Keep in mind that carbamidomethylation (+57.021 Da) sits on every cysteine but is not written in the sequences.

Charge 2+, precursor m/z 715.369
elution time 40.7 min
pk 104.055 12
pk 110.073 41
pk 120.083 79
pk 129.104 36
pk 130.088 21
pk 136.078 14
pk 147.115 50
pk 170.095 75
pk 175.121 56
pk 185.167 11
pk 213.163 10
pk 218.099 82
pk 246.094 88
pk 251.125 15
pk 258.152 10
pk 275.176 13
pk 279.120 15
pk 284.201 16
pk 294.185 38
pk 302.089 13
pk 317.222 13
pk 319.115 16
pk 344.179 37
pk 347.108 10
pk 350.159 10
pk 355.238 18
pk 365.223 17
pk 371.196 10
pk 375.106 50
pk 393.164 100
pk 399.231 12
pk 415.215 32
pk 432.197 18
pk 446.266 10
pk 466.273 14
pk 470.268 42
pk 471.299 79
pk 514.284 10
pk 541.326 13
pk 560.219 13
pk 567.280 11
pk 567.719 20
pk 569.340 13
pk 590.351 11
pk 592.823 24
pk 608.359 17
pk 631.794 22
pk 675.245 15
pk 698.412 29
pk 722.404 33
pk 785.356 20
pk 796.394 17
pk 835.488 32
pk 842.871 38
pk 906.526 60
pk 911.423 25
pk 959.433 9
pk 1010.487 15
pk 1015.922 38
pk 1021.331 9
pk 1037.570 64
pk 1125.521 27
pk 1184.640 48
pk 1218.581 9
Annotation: 147.12 -> y1 +K; 275.18 -> y2 +Q; 471.30 -> y4 +PV; 608.36 -> y5 +H; 722.40 -> y6 +N; 835.49 -> y7 +I; 906.53 -> y8 +A; 1037.57 -> y9 +M; 1184.64 -> y10 +F; 592.82 -> y10++; 246.09 -> b2 +NM; 393.16 -> b3 +F; 959.43 -> b8; 129.10 -> y1-H2O; 130.09 -> y1-NH3; 218.10 -> a2; 251.13 -> internal MF-CO; 279.12 -> internal MF; 350.16 -> internal FMA; 104.06 -> immonium M; 110.07 -> immonium H; 120.08 -> immonium F
Possible peptides:
  NMFMAINHPVQK - 0.99
Modifications: none; Chemical formula: C63H100N18O16S2; Calculated mass: 1428.7006 Da; Share of listed intensity explained: 51%; Backbone bonds with an ion: 9 of 11; Precursor neutral mass: 1428.723 Da; Order taken from the database: N1-M2, P9-V10

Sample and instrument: Sample conditions: material: bacterial cells; medium: meat simulation medium; time: exponential growth phase. Digestion of the proteins employed trypsin. MS/MS on Q Exactive HF-X, fragmentation by HCD.